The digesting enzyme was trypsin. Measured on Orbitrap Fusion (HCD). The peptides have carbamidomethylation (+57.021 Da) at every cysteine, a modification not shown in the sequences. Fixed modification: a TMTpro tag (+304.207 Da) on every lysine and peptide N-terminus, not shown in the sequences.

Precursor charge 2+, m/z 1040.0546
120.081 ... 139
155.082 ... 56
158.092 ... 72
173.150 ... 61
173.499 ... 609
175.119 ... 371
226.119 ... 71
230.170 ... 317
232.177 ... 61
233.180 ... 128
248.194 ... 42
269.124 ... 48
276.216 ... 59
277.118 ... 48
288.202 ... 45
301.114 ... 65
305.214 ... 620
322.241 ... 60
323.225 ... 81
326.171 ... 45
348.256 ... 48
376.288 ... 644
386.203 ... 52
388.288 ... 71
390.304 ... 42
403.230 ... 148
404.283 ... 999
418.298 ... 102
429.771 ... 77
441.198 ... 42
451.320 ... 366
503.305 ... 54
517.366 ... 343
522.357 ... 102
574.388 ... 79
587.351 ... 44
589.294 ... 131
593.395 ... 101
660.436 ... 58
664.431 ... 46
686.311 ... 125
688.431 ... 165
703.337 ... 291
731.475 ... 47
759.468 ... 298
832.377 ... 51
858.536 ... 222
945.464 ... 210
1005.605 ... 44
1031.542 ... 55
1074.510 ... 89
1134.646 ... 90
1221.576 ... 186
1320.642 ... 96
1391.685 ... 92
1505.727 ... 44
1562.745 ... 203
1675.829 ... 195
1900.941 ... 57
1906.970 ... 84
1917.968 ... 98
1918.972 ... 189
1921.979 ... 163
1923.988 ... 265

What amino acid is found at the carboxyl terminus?
Arginine, written R.

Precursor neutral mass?
The expression (m/z − 1.00728) × 2 evaluates to 2078.095 Da.

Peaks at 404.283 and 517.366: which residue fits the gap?
The observed gap, 113.083, agrees with the residue mass of leucine or isoleucine (L/I), 113.084.

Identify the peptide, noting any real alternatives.
1. VLGNAVFELENGEVER (prob. 99%)

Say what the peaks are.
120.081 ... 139 [F immonium]
155.082 ... 56 [?]
158.092 ... 72 [y1-NH3]
173.150 ... 61 [?]
173.499 ... 609 [?]
175.119 ... 371 [y1]
226.119 ... 71 [?]
230.170 ... 317 [?]
232.177 ... 61 [?]
233.180 ... 128 [?]
248.194 ... 42 [?]
269.124 ... 48 [?]
276.216 ... 59 [?]
277.118 ... 48 [int(FE)]
288.202 ... 45 [?]
301.114 ... 65 [int(ENG)]
305.214 ... 620 [intact tag]
322.241 ... 60 [?]
323.225 ... 81 [?]
326.171 ... 45 [?]
348.256 ... 48 [?]
376.288 ... 644 [a1]
386.203 ... 52 [y3-NH3]
388.288 ... 71 [?]
390.304 ... 42 [?]
403.230 ... 148 [y3]
404.283 ... 999 [b1]
418.298 ... 102 [?]
429.771 ... 77 [?]
441.198 ... 42 [?]
451.320 ... 366 [?]
503.305 ... 54 [?]
517.366 ... 343 [b2]
522.357 ... 102 [?]
574.388 ... 79 [b3]
587.351 ... 44 [?]
589.294 ... 131 [y5]
593.395 ... 101 [?]
660.436 ... 58 [a4]
664.431 ... 46 [?]
686.311 ... 125 [y6-NH3]
688.431 ... 165 [b4]
703.337 ... 291 [y6]
731.475 ... 47 [a5]
759.468 ... 298 [b5]
832.377 ... 51 [y7]
858.536 ... 222 [b6]
945.464 ... 210 [y8]
1005.605 ... 44 [b7]
1031.542 ... 55 [precursor-NH3^2]
1074.510 ... 89 [y9]
1134.646 ... 90 [b8]
1221.576 ... 186 [y10]
1320.642 ... 96 [y11]
1391.685 ... 92 [y12]
1505.727 ... 44 [y13]
1562.745 ... 203 [y14]
1675.829 ... 195 [y15]
1900.941 ... 57 [?]
1906.970 ... 84 [?]
1917.968 ... 98 [?]
1918.972 ... 189 [?]
1921.979 ... 163 [?]
1923.988 ... 265 [?]

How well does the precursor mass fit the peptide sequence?
Calculated m/z 1040.0557 implies an error of -1.1 ppm.

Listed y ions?
y1, y3, y5, y6, y7, y8, y9, y10, y11, y12, y13, y14 and y15.

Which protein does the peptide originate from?
E3 ubiquitin-protein ligase Praja-2 (Pja2, Q63364), residues 195 to 210.

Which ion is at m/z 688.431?
The ion at m/z 688.431 is b4, corresponding to the first 4 residues (VLGN), charge 1+.